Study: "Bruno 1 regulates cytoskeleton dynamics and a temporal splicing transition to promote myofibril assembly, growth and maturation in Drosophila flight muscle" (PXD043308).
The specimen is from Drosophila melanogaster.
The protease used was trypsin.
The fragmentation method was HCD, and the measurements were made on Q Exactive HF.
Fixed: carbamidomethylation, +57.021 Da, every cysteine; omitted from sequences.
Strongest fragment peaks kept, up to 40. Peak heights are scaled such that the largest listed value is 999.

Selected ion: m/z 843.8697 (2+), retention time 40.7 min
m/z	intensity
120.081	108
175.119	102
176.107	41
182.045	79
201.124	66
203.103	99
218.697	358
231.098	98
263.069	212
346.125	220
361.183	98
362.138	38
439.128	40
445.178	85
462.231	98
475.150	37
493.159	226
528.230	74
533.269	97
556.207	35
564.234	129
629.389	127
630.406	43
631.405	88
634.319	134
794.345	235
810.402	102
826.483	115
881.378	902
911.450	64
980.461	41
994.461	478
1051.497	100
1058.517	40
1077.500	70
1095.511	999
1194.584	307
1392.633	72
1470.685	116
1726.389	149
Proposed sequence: TEDM[+15.9949]VTLSCTATGER
Confidence: 99%
PTMs: oxidation on M4
Mass error: +0.7 ppm
Explained intensity: 70%
Backbone bonds with an ion: 12 of 14
Protein match: Ryanodine receptor (RyR, Q24498)
Location: 18-32
Taxon: Drosophila melanogaster
Neutral mass: 1685.725 Da
Order not shown by the fragments: T1-E2, G13-E14
Fragment assignments: 175.119 (y1) | 201.124 (VT internal) | 203.103 (a2) | 231.098 (b2) | 263.069 (DM[+15.9949] internal) | 346.125 (b3) | 361.183 (y3) | 362.138 (DM[+15.9949]V internal) | 462.231 (y4) | 475.150 (b4-18) | 493.159 (b4) | 528.230 (b5-64) | 533.269 (y5) | 634.319 (y6) | 794.345 (y7) | 881.378 (y8) | 994.461 (y9) | 1077.500 (y10-18) | 1095.511 (y10) | 1194.584 (y11)